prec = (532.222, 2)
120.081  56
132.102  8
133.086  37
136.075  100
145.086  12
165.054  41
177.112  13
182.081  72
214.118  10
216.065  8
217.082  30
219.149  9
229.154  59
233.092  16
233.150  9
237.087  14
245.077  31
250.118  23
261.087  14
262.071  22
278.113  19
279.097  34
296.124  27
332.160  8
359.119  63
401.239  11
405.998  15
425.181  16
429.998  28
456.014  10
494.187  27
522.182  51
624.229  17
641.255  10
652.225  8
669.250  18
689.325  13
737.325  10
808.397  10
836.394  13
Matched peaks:
  182.081 y1 +Y
  296.124 y2 +N
  245.077 b2 +DE
  359.119 b3 +N
  522.182 b4 +Y
  669.250 b5 +F
  278.113 y2-H2O
  279.097 y2-NH3
  652.225 b5-NH3
  217.082 a2
  494.187 a4
  641.255 a5
  214.118 internal VN
  425.181 internal NYF
  120.081 imm F
  136.075 imm Y
Sequences that fit:
1) DENYFVNY - 0.99
Formula: C49H62N10O17
Explained intensity: 58%
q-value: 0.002
Order not fixed by the main ion series: D1-E2

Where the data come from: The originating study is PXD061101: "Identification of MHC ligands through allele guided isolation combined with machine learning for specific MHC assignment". Biological source: Homo sapiens. No protease digestion was performed before the peptides were measured. Acquisition: HCD on Q Exactive.